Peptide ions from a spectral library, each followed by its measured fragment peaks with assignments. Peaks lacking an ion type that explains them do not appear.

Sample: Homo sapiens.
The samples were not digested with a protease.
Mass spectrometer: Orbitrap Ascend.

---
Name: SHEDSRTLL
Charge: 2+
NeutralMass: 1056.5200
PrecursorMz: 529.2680
x: [110.071, 197.104, 225.098, 354.141, 454.713, 469.167, 589.367, 704.394, 813.349, 815.424, 833.436, 926.434, 970.496, 1057.527]
ab: [4, 3, 29, 7, 1, 3, 15, 15, 6, 4, 49, 12, 21, 100]
label: ["Imm-H", "a(2)", "b(2)", "b(3)", "b(8)-H2O++", "b(4)", "y(5)", "y(6)", "b(7)", "y(7)-H2O", "y(7)", "b(8)", "y(8)", "precursor"]
P(correct): 99%

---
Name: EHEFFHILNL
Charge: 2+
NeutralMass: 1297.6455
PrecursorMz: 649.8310
x: [110.071, 120.081, 228.135, 229.118, 239.114, 246.146, 249.098, 251.151, 267.109, 285.135, 359.229, 378.142, 396.153, 461.714, 525.209, 543.226, 545.289, 561.247, 575.275, 585.314, 609.376, 662.295, 672.279, 690.289, 756.445, 799.356, 809.336, 827.350, 903.523, 912.439, 922.422, 940.434, 1014.541, 1032.556, 1035.516, 1053.515, 1150.536, 1167.558]
ab: [17, 15, 16, 14, 5, 17, 34, 4, 31, 6, 7, 17, 10, 19, 11, 7, 5, 9, 16, 7, 7, 4, 9, 16, 4, 8, 74, 100, 4, 5, 23, 55, 7, 16, 27, 21, 67, 31]
label: ["Imm-H", "Imm-F", "y(2)-H2O", "y(2)-NH3", "a(2)", "y(2)", "b(2)-H2O", "int HI", "b(2)", "int FH", "y(3)", "b(3)-H2O", "b(3)", "b(7)-H2O++", "b(4)-H2O", "b(4)", "int FFHI", "int HEFF", "b(9)-H2O++", "y(9)++", "y(5)", "a(5)", "b(5)-H2O", "b(5)", "y(6)", "a(6)", "b(6)-H2O", "b(6)", "y(7)", "a(7)", "b(7)-H2O", "b(7)", "y(8)-H2O", "y(8)", "b(8)-H2O", "b(8)", "b(9)-NH3", "b(9)"]
P(correct): 99%

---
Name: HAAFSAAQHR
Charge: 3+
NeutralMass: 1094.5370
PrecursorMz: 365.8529
x: [110.071, 120.081, 158.092, 175.119, 209.104, 262.130, 280.141, 312.178, 423.208, 427.209, 440.236, 494.249, 496.231, 511.275, 514.242, 582.311, 585.280, 669.342]
ab: [77, 39, 11, 100, 26, 17, 15, 29, 14, 20, 35, 26, 36, 35, 20, 33, 14, 14]
label: ["Imm-H", "Imm-F", "y(1)-NH3", "y(1)", "b(2)", "b(3)-H2O", "b(3)", "y(2)", "y(3)-NH3", "b(4)", "y(3)", "y(4)-NH3", "b(5)-H2O", "y(4)", "b(5)", "y(5)", "b(6)", "y(6)"]
P(correct): 99%

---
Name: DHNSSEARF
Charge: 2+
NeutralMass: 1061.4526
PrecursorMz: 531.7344
x: [110.071, 225.098, 253.093, 367.137, 393.225, 449.193, 474.221, 522.272, 609.302, 652.234, 696.332, 793.351, 810.374, 1062.460]
ab: [4, 7, 42, 9, 7, 5, 12, 5, 7, 4, 29, 8, 70, 100]
label: ["Imm-H", "a(2)", "b(2)", "b(3)", "y(3)", "b(8)++", "y(8)++", "y(4)", "y(5)", "b(6)-H2O", "y(6)", "y(7)-NH3", "y(7)", "precursor"]
P(correct): 99%

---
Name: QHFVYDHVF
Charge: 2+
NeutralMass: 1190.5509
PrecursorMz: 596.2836
x: [110.071, 120.081, 136.076, 166.086, 248.115, 249.098, 265.155, 266.125, 396.167, 416.156, 455.697, 464.210, 495.236, 513.745, 515.226, 587.771, 662.300, 680.310, 761.360, 772.343, 773.329, 779.376, 909.402, 910.388, 926.443, 1008.471]
ab: [29, 11, 10, 5, 14, 49, 10, 5, 18, 10, 10, 7, 9, 6, 7, 9, 8, 10, 8, 29, 19, 7, 100, 12, 14, 16]
label: ["Imm-H", "Imm-F", "Imm-Y", "y(1)", "b(2)-H2O", "b(2)-NH3", "y(2)", "b(2)", "b(3)-NH3", "int YDH", "b(7)-NH3++", "b(7)++", "b(4)-NH3", "b(8)++", "int VYDH", "precursor-NH3++", "y(5)-H2O", "y(5)", "y(6)-H2O", "b(6)-H2O", "b(6)-NH3", "y(6)", "b(7)-H2O", "b(7)-NH3", "y(7)", "b(8)-H2O"]
P(correct): 99%

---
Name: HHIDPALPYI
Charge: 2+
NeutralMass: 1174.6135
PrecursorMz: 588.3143
x: [110.071, 136.076, 275.125, 295.165, 366.177, 370.199, 388.209, 392.218, 503.236, 671.325, 756.417, 784.411, 881.463, 1044.529]
ab: [3, 13, 8, 9, 3, 3, 3, 43, 14, 22, 20, 100, 8, 8]
label: ["Imm-H", "Imm-Y", "b(2)", "y(2)", "int HID", "b(3)-H2O", "b(3)", "y(3)", "b(4)", "b(6)", "a(7)", "b(7)", "b(8)", "b(9)"]
P(correct): 99%